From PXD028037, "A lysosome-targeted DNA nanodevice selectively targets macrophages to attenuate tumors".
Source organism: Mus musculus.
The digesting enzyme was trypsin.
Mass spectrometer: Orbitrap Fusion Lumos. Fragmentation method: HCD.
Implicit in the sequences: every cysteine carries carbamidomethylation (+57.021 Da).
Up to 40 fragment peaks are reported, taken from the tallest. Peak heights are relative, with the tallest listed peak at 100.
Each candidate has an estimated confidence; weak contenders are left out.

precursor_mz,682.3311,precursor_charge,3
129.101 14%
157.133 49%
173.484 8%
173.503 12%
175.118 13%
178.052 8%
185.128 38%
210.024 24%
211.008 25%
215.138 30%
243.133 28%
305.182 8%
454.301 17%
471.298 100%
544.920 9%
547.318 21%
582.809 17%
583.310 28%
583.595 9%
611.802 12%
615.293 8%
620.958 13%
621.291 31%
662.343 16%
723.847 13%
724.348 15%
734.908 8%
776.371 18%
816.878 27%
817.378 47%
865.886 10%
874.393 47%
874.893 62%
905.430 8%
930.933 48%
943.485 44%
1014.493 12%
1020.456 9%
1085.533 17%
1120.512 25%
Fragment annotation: 157.133 -> a2, 175.118 -> y1, 185.128 -> b2, 547.318 -> y5, 611.802 -> y12^2+, 620.958 -> y18^3+, 662.343 -> y6, 723.847 -> y14^2+, 724.348 -> y14^2+ iso1, 816.878 -> y16^2+, 817.378 -> y16^2+ iso1, 865.886 -> y17-NH3^2+, 874.393 -> y17^2+, 874.893 -> y17^2+ iso1, 930.933 -> y18^2+, 1014.493 -> y10, 1085.533 -> y11
Best candidate: ALLDGESHHAAGSHDTALSR, probability 99%
Mods: none | Formula: C84H133N29O31 | Theoretical neutral mass: 2043.9722 Da | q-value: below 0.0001 | From protein: SH3 and PX domain-containing protein 2B (Sh3pxd2b, A2AAY5) | Taxon: Mus musculus | Observed mass: 2043.971 Da